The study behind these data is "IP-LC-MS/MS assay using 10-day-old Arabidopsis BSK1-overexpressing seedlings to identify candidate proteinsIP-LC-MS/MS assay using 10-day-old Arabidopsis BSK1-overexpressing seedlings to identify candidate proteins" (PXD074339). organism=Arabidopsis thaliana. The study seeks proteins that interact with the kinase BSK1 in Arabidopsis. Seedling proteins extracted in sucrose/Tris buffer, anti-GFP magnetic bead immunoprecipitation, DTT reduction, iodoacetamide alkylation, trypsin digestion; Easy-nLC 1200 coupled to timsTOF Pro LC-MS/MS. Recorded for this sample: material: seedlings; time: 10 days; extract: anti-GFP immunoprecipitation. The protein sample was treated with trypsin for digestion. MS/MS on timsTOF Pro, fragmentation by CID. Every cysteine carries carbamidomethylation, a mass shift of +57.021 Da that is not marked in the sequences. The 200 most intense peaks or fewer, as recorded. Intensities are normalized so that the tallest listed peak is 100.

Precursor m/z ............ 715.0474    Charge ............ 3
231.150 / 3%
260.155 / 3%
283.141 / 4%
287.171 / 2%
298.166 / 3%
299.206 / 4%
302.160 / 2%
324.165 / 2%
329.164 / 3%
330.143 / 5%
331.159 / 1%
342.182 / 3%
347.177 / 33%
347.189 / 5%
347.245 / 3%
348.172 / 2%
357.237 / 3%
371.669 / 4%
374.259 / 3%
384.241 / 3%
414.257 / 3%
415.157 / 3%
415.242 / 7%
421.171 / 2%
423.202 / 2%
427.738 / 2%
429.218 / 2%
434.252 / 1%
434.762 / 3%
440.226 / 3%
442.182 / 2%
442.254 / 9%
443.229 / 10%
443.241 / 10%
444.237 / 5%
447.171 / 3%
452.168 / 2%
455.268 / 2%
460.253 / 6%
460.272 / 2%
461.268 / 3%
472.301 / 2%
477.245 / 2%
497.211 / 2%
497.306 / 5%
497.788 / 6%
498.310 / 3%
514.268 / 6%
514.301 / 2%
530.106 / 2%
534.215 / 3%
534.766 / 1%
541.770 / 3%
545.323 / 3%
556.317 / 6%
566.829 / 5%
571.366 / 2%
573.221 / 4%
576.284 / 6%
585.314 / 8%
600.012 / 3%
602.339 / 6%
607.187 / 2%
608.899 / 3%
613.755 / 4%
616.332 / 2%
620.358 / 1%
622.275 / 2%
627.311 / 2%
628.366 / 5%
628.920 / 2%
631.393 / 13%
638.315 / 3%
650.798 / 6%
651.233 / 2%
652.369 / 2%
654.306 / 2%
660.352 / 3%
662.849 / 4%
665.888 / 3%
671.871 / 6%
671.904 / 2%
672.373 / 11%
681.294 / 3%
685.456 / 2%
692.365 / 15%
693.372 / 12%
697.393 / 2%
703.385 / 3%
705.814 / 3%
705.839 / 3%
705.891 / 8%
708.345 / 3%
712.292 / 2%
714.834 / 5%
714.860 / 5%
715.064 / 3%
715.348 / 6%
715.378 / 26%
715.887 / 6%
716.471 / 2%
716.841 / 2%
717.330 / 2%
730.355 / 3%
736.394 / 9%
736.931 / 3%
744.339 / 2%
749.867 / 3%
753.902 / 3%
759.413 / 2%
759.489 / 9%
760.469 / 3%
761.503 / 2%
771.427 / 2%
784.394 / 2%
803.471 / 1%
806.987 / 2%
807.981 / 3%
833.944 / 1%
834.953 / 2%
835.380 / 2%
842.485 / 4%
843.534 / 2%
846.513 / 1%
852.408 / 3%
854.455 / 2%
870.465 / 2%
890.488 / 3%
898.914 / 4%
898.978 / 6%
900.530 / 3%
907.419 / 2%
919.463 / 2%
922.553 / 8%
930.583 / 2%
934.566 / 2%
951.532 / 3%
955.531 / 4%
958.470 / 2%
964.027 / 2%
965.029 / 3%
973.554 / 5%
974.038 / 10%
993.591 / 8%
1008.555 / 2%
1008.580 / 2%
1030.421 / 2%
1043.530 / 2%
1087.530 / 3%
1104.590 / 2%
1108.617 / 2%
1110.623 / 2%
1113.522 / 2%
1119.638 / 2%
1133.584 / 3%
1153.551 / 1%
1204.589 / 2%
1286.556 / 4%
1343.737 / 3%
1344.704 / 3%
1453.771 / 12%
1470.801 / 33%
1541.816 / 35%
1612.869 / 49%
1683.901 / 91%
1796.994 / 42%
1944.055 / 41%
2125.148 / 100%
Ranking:
1) QAFIAAAQSFDAYKGTVAKR: 99%
Mods: none; Molecular formula: C97H151N27O28; Bond coverage: 14 of 19; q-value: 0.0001; Neutral mass: 2142.120 Da
Marked peaks:
- 329.164: b3-H2O
- 330.143: b3-NH3
- 342.182: internal-AAAQ
- 347.177: b3
- 374.259: y3
- 442.254: b4-H2O
- 443.229: b4-NH3
- 460.253: b4
- 497.211: internal-FDAY
- 497.306: y9++
- 514.268: b5-NH3
- 585.314: b6-NH3
- 602.339: b6
- 631.393: y6
- 662.849: y12-H2O++
- 671.871: y12++
- 672.373: y19+++
- 759.489: y7
- 771.427: y14++
- 784.394: b8-NH3
- 833.944: y16-NH3++
- 870.465: b9-H2O
- 890.488: y17-NH3++
- 898.978: y17++
- 922.553: y8
- 964.027: y18-NH3++
- 993.591: y9
- 1108.617: y10
- 1204.589: b12-NH3
- 1453.771: y13-NH3
- 1470.801: y13
- 1541.816: y14
- 1612.869: y15
- 1683.901: y16
- 1796.994: y17
- 1944.055: y18